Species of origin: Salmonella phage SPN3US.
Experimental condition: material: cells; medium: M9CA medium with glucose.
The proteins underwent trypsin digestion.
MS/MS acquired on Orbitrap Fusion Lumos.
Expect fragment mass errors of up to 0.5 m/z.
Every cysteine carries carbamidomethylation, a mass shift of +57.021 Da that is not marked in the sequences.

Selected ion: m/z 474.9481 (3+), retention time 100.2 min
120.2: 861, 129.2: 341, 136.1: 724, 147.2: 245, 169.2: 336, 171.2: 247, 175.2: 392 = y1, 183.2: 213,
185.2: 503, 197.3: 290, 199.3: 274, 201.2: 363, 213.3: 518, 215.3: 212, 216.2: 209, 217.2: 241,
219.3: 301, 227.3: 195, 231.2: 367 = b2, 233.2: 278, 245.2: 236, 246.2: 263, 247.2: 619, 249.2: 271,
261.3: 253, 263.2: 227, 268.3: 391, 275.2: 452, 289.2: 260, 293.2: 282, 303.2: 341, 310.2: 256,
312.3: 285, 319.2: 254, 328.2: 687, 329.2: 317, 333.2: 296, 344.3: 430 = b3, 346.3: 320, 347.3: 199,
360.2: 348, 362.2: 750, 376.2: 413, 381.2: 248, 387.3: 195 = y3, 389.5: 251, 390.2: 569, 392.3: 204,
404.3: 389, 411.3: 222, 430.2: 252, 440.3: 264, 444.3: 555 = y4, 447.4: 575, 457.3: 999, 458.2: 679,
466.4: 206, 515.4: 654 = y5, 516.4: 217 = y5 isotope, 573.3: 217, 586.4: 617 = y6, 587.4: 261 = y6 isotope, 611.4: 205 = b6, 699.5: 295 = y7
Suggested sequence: DDLPVAILAAGLVR (prob. 99%)
Bond coverage: 9 of 13